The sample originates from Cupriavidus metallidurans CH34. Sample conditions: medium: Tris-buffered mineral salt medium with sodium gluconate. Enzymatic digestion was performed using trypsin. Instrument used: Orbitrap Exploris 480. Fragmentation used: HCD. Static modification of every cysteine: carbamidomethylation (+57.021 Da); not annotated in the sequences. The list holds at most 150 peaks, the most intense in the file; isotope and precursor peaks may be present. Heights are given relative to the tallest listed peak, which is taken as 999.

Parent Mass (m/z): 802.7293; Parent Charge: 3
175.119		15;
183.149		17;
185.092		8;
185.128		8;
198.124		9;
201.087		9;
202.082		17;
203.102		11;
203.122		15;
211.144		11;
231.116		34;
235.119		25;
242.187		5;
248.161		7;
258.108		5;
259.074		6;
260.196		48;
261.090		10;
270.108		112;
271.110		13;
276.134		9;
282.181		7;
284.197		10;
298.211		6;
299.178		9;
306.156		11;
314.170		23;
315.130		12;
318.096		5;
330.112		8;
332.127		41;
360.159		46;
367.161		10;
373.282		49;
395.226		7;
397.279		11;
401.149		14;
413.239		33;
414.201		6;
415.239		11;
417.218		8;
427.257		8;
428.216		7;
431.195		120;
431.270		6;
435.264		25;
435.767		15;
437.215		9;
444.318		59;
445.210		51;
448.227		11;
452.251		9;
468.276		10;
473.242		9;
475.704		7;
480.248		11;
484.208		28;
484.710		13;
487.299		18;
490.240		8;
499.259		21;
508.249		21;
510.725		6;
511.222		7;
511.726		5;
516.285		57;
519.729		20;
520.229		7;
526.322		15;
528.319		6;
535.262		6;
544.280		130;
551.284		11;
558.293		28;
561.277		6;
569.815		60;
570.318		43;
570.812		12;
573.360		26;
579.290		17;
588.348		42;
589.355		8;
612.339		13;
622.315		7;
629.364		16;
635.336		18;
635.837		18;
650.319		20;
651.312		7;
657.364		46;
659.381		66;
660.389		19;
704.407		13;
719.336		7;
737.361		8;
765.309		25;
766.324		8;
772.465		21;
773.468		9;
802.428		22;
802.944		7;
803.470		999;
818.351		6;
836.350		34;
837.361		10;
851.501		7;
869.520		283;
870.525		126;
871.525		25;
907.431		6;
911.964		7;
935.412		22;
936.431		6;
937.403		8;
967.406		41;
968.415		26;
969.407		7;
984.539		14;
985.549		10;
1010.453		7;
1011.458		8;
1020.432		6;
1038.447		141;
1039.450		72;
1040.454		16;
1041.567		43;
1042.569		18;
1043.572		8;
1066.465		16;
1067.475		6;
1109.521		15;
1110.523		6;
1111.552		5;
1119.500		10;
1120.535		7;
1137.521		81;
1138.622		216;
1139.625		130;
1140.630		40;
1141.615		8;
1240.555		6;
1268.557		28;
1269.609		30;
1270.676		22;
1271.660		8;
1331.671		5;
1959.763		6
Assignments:
869.520  y8
1138.622  y11
1038.447  b11
1139.625  y11 13C
870.525  y8 13C
270.108  int(PGD)
1137.521  b12
1039.450  b11 13C
659.381  y6
569.815  y11++
570.318  y11++ 13C
1041.567  y10
588.348  y5
967.406  b10
1140.630  y11 13C2
231.116  int(VM)
484.208  b10++
1268.557  b13
968.415  b10 13C
871.525  y8 13C2
235.119  int(PH)
435.264  y8++
508.249  b5
772.465  y7
650.319  b7
519.729  b11++
660.389  y6 13C
1042.569  y10 13C
635.837  y12++ 13C
635.336  y12++
487.299  y4
183.149  int(PL-CO)
579.290  b6
1040.454  b11 13C2
175.119  y1
435.767  y8++ 13C
1109.521  a12
203.122  int(VM-CO)
984.539  y9
401.149  int(MPGD)
271.110  int(PGD) 13C
484.710  b10++ 13C
551.284  int(PGDPLA)
211.144  int(PL)
448.227  int(PHAAA)
203.102  b2
480.248  int(PGDPL)
306.156  int(PHA)
985.549  y9 13C
367.161  int(PGDP)
1119.500  b12-H2O
437.215  b4
773.468  y7 13C
185.092  b2-H2O
185.128  int(LA)
737.361  b8
1043.572  y10 13C2
490.240  b5-H2O
589.355  y5 13C
1011.458  a11 13C
1010.453  a11
511.222  b11-H2O++ 13C
851.501  y8-H2O
719.336  b8-H2O
520.229  b11++ 13C
282.181  int(PLA)
1020.432  b11-H2O
1110.523  a12 13C
1240.555  a13
535.262  int(PHAAAS)
510.725  b11-H2O++
561.277  b6-H2O
511.726  b11-H2O++ 13C2
318.096  int(SDD)
Top candidate: TTPHAAASDDAVMPGDPLATAQLR (firm)
Mods: none
Chemical formula: C101H164N30O36S
Precursor error: +0.6 ppm
Share of listed intensity explained: 49%
Backbone bonds with an ion: 18 of 23
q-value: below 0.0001
Neutral mass: 2405.166 Da